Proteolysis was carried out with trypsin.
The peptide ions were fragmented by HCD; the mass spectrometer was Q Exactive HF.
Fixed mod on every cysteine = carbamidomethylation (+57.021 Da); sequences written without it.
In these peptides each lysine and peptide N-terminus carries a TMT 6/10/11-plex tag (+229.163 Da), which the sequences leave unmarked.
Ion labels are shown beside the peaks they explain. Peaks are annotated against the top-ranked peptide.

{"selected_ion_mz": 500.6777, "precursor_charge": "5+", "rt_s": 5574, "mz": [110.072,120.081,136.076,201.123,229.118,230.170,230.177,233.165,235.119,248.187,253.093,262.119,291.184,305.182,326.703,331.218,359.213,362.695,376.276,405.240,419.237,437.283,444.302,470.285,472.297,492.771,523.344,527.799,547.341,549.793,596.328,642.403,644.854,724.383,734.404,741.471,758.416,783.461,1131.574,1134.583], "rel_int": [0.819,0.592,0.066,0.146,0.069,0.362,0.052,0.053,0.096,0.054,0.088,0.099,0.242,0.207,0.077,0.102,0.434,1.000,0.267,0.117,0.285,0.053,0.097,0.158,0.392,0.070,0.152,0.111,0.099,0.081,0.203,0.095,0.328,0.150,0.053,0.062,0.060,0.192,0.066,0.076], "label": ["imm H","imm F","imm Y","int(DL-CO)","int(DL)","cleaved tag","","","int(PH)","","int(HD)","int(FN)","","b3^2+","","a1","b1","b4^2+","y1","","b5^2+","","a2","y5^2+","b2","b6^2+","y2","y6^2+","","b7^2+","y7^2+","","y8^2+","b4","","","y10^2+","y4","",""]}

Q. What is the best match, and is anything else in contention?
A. ELHDLFNLPHDRPYFK (near certain)